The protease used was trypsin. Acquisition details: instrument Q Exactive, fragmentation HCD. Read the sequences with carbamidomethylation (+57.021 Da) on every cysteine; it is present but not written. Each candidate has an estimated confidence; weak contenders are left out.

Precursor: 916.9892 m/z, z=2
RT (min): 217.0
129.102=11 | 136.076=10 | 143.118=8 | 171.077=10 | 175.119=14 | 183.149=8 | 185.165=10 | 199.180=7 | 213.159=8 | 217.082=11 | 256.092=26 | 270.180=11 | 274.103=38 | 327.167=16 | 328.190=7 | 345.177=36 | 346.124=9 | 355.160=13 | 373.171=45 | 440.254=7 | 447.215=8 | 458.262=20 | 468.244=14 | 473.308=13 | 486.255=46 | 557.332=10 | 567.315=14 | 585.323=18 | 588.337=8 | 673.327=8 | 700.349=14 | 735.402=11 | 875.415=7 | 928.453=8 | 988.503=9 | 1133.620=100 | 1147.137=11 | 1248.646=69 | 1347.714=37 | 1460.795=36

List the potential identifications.
N(deam)TGVLVDPSTLFDVQVK (almost certain)

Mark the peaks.
y4 (473.308) | y5 (588.337) | y6 (735.402) | y10 (1133.620) | y10++ (567.315) | y11 (1248.646) | y12 (1347.714) | y13 (1460.795) | b2 (217.082) | b3 (274.103) | b4 (373.171) | b5 (486.255) | b6 (585.323) | b7 (700.349) | y1-H2O (129.102) | b3-H2O (256.092) | b4-H2O (355.160) | b5-H2O (468.244) | a4 (345.177) | a5 (458.262) | a6 (557.332) | VL-CO internal (185.165) | VL internal (213.159) | GVL internal (270.180)

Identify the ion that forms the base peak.
You are looking at y10 at m/z 1133.620, which corresponds to the last 10 residues (PSTLFDVQVK), charge 1+.

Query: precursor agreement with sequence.
Expected m/z 916.9856; deviation +3.9 ppm.

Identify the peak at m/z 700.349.
m/z 700.349 = b7; the first 7 residues (NTGVLVD), charge 1+.

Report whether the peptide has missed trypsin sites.
No site was missed.